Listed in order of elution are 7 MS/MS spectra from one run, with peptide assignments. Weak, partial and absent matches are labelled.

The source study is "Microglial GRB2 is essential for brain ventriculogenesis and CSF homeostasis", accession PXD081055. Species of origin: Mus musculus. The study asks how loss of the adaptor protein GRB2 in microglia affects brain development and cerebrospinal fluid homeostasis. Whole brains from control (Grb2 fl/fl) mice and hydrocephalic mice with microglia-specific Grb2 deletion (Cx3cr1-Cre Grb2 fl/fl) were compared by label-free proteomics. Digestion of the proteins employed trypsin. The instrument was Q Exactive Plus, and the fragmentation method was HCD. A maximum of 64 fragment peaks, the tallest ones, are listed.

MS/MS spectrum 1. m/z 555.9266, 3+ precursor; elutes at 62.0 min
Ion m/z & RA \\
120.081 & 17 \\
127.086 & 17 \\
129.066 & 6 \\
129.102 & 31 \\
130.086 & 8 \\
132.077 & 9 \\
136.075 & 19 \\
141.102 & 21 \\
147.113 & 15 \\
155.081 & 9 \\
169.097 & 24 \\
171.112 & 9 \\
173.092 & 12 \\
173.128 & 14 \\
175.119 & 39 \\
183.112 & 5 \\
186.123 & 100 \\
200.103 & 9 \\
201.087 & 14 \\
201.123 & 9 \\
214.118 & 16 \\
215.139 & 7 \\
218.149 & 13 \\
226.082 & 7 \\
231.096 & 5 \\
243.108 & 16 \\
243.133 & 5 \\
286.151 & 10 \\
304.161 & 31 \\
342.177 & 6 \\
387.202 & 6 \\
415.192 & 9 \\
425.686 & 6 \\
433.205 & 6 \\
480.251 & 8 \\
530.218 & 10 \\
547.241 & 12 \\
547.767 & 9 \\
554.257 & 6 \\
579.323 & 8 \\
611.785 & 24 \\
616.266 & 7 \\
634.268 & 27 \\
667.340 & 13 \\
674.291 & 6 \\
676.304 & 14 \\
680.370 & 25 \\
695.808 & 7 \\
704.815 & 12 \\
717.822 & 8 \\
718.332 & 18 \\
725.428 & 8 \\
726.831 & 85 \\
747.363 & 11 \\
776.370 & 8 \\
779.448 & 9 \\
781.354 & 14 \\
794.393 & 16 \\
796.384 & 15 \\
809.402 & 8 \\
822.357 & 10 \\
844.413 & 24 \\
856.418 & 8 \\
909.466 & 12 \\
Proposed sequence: NVTELNEPLSNEER, carrying a sodium ion in place of a proton (+21.982 Da) at an undetermined site (probable)
Organism: Mus musculus
Observed mass: 1664.758 Da
Explained peaks: int(VT-CO) = 173.128, y1 = 175.119, int(VT-H2O) = 183.112, a2 = 186.123, int(VT) = 201.123, b2 = 214.118, int(EL-CO) = 215.139, int(TE) = 231.096, int(EL) = 243.133, y2-H2O = 286.151, y2 = 304.161, y3-H2O = 415.192, y3 = 433.205, y4-NH3 = 530.218, y4 = 547.241, y10^2 = 611.785, y5-H2O = 616.266, y11^2 = 676.304, y12-H2O^2 = 717.822, y12^2 = 726.831, y6 = 747.363, y13^2 = 776.370, b7 = 822.357, y7 = 844.413

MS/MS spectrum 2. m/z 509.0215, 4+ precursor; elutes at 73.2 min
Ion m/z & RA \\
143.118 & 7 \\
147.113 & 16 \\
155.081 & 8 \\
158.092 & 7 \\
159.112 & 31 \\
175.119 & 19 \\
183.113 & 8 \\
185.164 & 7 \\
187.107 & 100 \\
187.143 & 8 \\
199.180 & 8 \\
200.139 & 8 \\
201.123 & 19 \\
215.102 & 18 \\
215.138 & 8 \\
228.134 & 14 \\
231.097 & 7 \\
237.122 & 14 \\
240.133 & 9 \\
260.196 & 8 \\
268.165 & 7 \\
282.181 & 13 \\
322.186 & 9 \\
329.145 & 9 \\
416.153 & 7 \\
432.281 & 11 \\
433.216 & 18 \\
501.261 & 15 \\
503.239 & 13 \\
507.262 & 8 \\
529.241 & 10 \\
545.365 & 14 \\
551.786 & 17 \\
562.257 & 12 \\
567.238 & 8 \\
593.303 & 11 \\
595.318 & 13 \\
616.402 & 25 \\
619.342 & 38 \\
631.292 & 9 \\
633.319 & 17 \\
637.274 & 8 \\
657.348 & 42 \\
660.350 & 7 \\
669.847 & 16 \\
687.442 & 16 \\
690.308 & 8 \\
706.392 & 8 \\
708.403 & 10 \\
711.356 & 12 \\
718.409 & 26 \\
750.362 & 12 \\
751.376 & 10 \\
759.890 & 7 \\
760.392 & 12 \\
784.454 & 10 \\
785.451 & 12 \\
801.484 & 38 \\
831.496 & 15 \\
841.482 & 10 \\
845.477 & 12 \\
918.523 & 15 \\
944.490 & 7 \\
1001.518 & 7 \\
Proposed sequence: ATLN[Deamidated]LPGVYTSEKPC[Carbamidomethyl]RPK picked at isotope +1 (possible); else ATLNLPGVYTSEKPC[Carbamidomethyl]RPK picked at isotope +2 (unlikely)
Organism: Mus musculus
Observed mass: 2032.057 Da (M+1 peak)
Explained peaks (best match): y1 = 147.113, b2-H2O = 155.081, b3-H2O = 268.165, y8^2 = 501.261, y9^2 = 551.786, y10^2 = 633.319, y5 = 657.348, y12^2 = 711.356, y13-NH3^2 = 751.376, y13^2 = 759.890, y13^2 M+1 = 760.392, y6 = 785.451, y8 = 1001.518

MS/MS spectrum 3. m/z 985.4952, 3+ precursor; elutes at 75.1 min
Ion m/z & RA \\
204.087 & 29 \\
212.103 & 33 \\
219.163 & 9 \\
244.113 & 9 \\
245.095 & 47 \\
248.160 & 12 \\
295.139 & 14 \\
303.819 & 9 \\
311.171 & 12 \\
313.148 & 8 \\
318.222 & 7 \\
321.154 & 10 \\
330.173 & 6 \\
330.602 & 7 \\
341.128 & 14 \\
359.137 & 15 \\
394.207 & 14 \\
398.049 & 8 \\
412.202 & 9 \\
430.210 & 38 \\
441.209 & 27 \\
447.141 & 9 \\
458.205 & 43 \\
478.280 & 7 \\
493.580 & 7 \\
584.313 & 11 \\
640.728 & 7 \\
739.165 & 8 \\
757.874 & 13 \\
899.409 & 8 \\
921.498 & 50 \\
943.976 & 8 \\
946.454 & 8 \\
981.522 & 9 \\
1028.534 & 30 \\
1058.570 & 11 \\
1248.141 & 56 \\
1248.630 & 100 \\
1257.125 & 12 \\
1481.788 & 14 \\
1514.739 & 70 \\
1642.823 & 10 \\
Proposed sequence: M[Oxidation]PNVPNTQPAIMKPTEEHPAYTQITK picked at isotope +2 (probable)
Molecular formula: C129H206N34O41S2
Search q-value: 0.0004
Organism: Mus musculus
Observed mass: 2953.464 Da (M+2 peak)
Explained peaks: int(PN) = 212.103, b2 = 245.095, y2 = 248.160, b3-CH4SO = 295.139, int(PNV) = 311.171, int(PNT) = 313.148, b3-H2O = 341.128, b3 = 359.137, b4-CH4SO = 394.207, a4 = 430.210, int(PNTQ) = 441.209, b4 = 458.205, y13^2 = 757.874, y8 = 921.498, y16^2 = 943.976, y9 = 1058.570, y22^2 = 1248.141, y13 = 1514.739, y14 = 1642.823

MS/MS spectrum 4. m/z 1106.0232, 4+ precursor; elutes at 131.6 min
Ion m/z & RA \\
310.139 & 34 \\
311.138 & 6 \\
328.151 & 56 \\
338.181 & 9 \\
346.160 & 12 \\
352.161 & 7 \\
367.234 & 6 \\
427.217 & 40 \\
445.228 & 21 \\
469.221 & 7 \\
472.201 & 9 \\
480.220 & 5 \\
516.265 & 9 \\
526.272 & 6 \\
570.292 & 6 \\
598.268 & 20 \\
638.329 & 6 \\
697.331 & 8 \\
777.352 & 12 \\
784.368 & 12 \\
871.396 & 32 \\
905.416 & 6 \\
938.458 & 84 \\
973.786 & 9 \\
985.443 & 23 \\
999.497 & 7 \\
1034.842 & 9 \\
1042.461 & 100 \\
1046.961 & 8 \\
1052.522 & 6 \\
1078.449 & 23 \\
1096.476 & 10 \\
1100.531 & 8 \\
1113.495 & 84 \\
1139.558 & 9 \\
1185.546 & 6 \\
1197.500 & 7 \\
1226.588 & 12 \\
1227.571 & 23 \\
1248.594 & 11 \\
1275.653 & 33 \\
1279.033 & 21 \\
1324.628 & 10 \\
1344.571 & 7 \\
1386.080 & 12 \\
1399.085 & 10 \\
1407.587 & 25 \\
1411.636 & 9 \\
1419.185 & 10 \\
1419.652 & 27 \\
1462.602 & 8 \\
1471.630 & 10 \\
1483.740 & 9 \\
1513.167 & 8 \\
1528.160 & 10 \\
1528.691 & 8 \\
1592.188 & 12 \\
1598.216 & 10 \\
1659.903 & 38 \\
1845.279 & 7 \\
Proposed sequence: LDLNEDM[Oxidation]SQPLSHYFINSSHNTYLTAGQLAGNSSVEMYR picked at isotope +2 (likely); else LDLN[Deamidated]EDM[Oxidation]SQPLSHYFINSSHNTYLTAGQLAGNSSVEMYR picked at isotope +1 (unlikely); else LDLNEDM[Oxidation]SQPLSHYFINSSHN[Deamidated]TYLTAGQLAGNSSVEMYR picked at isotope +1 (unlikely); else LDLNEDM[Oxidation]SQPLSHYFIN[Deamidated]SSHNTYLTAGQLAGNSSVEMYR picked at isotope +1 (unlikely)
Observed mass: 4420.064 Da (M+2 peak)
Explained peaks (best match): y2 = 338.181, y3 = 469.221, int(DLNE) = 472.201, y4 = 598.268, y5 = 697.331, y6 = 784.368, y7 = 871.396, y8 = 985.443, y9 = 1042.461, y10-NH3 = 1096.476, y10 = 1113.495, y11 = 1226.588

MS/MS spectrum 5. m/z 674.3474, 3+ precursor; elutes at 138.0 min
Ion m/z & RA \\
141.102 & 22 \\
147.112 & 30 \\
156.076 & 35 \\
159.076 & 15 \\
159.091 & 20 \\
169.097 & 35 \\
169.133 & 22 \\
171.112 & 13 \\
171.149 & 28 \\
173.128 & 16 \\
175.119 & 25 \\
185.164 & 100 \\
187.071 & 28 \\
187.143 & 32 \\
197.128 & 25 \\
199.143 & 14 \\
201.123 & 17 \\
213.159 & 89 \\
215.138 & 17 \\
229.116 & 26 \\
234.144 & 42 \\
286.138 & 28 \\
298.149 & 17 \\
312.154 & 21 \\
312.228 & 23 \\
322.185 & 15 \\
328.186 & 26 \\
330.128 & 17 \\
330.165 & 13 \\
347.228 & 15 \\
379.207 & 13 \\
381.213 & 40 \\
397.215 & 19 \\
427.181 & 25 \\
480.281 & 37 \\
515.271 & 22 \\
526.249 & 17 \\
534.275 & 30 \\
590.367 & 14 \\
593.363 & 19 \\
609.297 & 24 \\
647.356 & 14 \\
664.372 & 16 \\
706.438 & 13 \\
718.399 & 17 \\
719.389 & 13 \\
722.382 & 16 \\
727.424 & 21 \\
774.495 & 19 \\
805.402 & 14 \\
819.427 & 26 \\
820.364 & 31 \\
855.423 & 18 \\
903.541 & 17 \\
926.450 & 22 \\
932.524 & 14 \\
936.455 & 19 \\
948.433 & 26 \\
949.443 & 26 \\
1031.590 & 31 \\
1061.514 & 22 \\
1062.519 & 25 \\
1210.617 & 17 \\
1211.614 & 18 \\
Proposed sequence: APVDDVTLDYLTALHVAAH (confident)
Molecular formula: C91H141N23O29
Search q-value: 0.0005
Organism: Mus musculus
Observed mass: 2020.020 Da
Specificity: one end was not made by the enzyme
Explained peaks: a2 = 141.102, y1 = 156.076, b2 = 169.097, y3 = 298.149, y4-H2O = 379.207, y4 = 397.215, y5 = 534.275, y6 = 647.356, y7 = 718.399, b9 = 926.450, y9 = 932.524, y11 = 1210.617, y11 M+1 = 1211.614

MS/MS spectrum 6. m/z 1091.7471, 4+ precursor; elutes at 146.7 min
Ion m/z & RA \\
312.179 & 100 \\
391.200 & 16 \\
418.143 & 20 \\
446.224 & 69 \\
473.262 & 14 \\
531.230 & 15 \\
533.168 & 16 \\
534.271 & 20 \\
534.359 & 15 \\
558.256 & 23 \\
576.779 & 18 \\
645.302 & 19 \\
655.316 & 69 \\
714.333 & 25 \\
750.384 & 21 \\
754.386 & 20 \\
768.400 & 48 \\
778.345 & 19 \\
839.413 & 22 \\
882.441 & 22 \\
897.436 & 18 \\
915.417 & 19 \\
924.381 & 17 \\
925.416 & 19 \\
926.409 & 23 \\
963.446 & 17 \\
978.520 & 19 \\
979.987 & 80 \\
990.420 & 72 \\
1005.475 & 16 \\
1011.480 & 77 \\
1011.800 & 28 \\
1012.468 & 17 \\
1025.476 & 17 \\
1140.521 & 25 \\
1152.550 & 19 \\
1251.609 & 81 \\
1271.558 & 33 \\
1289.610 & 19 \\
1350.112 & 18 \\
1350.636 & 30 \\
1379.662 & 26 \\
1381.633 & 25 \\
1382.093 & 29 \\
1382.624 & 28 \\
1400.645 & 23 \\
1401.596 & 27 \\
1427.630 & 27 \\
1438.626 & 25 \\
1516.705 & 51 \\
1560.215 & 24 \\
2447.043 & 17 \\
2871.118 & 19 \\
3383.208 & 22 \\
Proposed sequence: LLC[Carbamidomethyl]EQNEEEVSPQLFTFHEAVSQM[Oxidation]VEMEEQVVEDHR picked at isotope +2 (unlikely); else LLC[Carbamidomethyl]EQNEEEVSPQ[Deamidated]LFTFHEAVSQM[Oxidation]VEMEEQVVEDHR picked at isotope +1 (unlikely); else LLC[Carbamidomethyl]EQNEEEVSPQLFTFHEAVSQ[Deamidated]M[Oxidation]VEMEEQVVEDHR picked at isotope +1 (unlikely)
Observed mass: 4362.959 Da (M+2 peak)
Explained peaks (best match): y2 = 312.179, y5 = 655.316, y6 = 754.386, y7 = 882.441, y8 = 1011.480, y9 = 1140.521, y10 = 1271.558, b23-NH3^2 = 1350.112, y11-H2O = 1382.624

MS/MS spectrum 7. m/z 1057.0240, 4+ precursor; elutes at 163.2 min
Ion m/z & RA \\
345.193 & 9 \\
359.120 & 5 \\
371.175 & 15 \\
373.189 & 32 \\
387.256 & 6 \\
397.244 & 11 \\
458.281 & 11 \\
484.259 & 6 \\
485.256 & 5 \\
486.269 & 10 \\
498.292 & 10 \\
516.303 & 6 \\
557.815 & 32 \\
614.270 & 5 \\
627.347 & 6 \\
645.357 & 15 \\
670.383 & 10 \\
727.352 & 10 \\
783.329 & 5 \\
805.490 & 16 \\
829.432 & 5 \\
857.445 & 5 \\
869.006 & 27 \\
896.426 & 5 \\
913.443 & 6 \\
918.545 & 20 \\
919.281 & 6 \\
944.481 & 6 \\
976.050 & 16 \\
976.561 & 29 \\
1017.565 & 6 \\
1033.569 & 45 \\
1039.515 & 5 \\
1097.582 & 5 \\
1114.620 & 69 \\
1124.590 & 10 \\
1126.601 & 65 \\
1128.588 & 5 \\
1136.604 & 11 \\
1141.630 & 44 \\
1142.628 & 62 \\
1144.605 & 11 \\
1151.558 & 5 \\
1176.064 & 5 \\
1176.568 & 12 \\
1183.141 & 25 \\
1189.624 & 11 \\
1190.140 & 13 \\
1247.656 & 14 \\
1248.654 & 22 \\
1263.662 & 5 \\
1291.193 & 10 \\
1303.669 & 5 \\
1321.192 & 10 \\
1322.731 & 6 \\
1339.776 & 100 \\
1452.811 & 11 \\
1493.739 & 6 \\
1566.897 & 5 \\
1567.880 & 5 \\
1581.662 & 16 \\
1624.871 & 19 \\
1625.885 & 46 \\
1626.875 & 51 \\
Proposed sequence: LTSITFSDENDDQDFELWDDVGLNIPKPPDLLQLYR picked at isotope +3 (probable)
Molecular formula: C190H285N45O64
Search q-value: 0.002
Organism: Mus musculus
Observed mass: 4224.067 Da (M+3 peak)
Explained peaks: int(DEN) = 359.120, b4-H2O = 397.244, b5-H2O = 498.292, b5 = 516.303, y9^2 = 557.815, b6-H2O = 645.357, y11^2 = 670.383, y6 = 805.490, y15^2 = 869.006, y16^2 = 918.545, y17^2 = 976.050, y8 = 1017.565, y18^2 = 1033.569, y9-NH3 = 1097.582, y9 = 1114.620, y19^2 = 1126.601, y20^2 = 1183.141, y21^2 = 1247.656, y22^2 = 1321.192, y11-NH3 = 1322.731, y11 = 1339.776, y13 = 1566.897, b14 = 1581.662